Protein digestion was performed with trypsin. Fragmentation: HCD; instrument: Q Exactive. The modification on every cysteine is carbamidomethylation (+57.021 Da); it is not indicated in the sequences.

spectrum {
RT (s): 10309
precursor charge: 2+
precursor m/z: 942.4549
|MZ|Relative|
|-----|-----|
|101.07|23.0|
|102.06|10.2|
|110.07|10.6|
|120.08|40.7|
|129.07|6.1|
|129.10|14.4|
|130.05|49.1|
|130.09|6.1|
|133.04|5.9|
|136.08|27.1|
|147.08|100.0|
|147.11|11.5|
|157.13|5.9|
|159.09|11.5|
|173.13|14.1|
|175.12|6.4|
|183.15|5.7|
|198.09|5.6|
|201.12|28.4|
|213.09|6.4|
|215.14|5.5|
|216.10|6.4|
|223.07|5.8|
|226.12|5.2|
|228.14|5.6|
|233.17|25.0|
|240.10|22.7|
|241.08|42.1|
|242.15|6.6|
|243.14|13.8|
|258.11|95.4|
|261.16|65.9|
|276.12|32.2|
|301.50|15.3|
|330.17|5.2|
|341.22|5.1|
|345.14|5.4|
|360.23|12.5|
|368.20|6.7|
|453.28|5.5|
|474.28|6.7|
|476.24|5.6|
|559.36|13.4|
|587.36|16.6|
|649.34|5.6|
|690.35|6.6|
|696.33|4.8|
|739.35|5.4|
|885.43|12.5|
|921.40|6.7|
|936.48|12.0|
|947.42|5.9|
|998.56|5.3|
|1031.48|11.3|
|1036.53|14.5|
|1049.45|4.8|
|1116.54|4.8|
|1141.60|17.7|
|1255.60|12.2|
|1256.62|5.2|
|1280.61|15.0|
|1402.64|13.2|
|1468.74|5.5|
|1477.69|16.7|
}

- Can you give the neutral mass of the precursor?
  1882.895 Da, the result of (m/z minus 1.00728) times 2.

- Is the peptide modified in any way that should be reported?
  No reportable modification.

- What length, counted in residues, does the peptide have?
  Peptide length = 17 residues.

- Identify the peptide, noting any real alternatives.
  LFVGGLSFDTNEQSLEQ (almost certain)

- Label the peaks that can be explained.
  * 101.07 = imm. Q
* 102.06 = imm. E
* 120.08 = imm. F
* 129.07 = y1-H2O
* 130.05 = y1-NH3
* 147.08 = y1
* 173.13 = int. LS-CO
* 198.09 = int. TN-H2O
* 201.12 = int. LS
* 215.14 = int. LE-CO
* 216.10 = int. TN
* 228.14 = int. GGL
* 233.17 = a2
* 243.14 = int. LE
* 258.11 = y2-H2O
* 261.16 = b2
* 276.12 = y2
* 330.17 = int. SLE
* 345.14 = int. TNE
* 360.23 = b3
* 474.28 = b5
* 476.24 = y4
* 559.36 = a6
* 587.36 = b6
* 936.48 = b9
* 1280.61 = b12
* 1477.69 = b14-H2O

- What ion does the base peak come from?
  That peak, m/z 147.08, is y1: the last residue (Q), charge 1+.

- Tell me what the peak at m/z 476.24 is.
  The peak at m/z 476.24 is assigned to y4, which represents the last 4 residues (SLEQ), charge 1+.